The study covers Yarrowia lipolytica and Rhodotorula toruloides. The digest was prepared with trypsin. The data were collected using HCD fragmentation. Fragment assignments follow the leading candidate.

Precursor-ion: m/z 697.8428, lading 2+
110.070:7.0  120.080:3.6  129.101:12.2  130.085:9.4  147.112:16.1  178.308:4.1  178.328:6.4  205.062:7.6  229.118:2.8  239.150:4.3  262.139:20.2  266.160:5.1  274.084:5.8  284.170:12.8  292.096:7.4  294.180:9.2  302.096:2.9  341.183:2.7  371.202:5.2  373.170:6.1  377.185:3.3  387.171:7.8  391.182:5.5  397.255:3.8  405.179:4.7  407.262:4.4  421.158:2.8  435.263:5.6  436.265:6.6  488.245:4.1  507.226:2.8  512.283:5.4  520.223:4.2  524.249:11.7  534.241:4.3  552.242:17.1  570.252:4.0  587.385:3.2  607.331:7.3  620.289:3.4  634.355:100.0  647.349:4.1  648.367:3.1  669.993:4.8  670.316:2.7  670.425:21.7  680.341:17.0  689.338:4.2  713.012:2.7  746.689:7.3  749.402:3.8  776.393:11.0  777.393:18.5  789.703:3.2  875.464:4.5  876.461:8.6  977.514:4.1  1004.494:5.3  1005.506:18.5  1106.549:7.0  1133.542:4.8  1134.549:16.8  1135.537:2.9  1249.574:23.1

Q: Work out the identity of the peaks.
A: 147.112 -> y1, 262.139 -> y2, 391.182 -> y3, 520.223 -> y4, 570.252 -> y9^2, 371.202 -> b3, 647.349 -> b5, 776.393 -> b6, 875.464 -> b7, 1004.494 -> b8, 1133.542 -> b9, 129.101 -> y1-H2O, 130.085 -> y1-NH3, 373.170 -> y3-H2O, 239.150 -> b2-NH3, 689.338 -> prec-NH3^2

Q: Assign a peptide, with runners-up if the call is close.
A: {"VRDIYEVEEDK": 0.99}

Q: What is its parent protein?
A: Phosphoribosylaminoimidazole-succinocarboxamide synthase (Rt10032_c06g2647, A0A511KE29, Rhodotorula toruloides), residues 40 to 50; it is shared, with other genes numbering 2.

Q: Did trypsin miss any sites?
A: 1, on the C-terminal side of R2.

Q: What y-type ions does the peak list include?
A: y1, y2, y3, y4 and y9.

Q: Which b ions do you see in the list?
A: b3, b5, b6, b7, b8 and b9.